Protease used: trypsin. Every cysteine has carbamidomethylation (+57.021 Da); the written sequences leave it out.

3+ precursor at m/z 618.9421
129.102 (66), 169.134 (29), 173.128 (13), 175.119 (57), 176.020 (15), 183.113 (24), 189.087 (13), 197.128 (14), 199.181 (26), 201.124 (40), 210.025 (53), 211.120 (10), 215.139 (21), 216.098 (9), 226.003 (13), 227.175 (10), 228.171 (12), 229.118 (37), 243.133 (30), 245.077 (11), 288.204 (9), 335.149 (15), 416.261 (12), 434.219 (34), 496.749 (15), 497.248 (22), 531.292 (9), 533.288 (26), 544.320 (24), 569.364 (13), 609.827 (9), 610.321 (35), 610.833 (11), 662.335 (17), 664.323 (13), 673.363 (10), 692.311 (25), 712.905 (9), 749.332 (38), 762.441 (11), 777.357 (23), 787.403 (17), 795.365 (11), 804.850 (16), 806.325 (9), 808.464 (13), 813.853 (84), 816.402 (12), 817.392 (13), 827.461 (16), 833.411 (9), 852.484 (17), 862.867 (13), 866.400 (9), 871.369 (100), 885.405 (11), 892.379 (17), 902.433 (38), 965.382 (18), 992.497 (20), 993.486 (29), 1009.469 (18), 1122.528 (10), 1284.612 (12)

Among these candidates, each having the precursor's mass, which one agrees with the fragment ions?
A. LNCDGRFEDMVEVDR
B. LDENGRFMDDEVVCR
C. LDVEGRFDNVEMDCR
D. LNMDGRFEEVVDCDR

The answer is B. Count the b and y ions that match: 2 for A, 12 for B, 5 for C and 3 for D.

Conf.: 0.99
Matched peaks:
175.119  y1
201.124  a2
229.118  b2
335.149  y2
434.219  y3
533.288  y4
662.335  y5
692.311  y11++
749.332  y12++
777.357  y6
804.850  y13-H2O++
813.853  y13++
871.369  y14++
892.379  y7